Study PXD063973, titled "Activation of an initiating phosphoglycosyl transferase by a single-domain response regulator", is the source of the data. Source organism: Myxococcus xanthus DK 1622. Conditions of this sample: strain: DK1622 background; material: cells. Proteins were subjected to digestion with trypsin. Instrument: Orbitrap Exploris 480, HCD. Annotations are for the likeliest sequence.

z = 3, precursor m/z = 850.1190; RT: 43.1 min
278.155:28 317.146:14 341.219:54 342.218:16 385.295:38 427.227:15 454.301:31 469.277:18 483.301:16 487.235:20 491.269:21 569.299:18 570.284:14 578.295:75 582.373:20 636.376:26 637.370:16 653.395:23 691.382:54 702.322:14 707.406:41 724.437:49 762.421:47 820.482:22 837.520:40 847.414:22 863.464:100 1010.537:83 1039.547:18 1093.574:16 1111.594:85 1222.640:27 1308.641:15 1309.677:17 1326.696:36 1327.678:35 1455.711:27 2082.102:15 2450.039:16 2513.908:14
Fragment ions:
278.155: y2
317.146: int(SQT)
341.219: b3
454.301: b4
469.277: int(LNLQ)
491.269: y4
578.295: y5
636.376: b6-NH3
653.395: b6
691.382: y6
707.406: b7-NH3
724.437: b7
762.421: y7
820.482: b8-NH3
837.520: b8
847.414: y15-H2O++
863.464: y8
1010.537: y9
1093.574: y10-H2O
1111.594: y10
1308.641: y12-H2O
1326.696: y12
1455.711: y13
Rank 1: LLNLQAAIQQESQTFTAISNVMK (confidence 0.99)
Elemental formula: C111H186N30O36S | Calculated monoisotopic mass: 2547.3367 Da | Error: -0.6 ppm | Intensity explained: 74% | Backbone bonds with an ion: 15 of 22 | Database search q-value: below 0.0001 | Species: Myxococcus xanthus | Observed mass: 2547.335 Da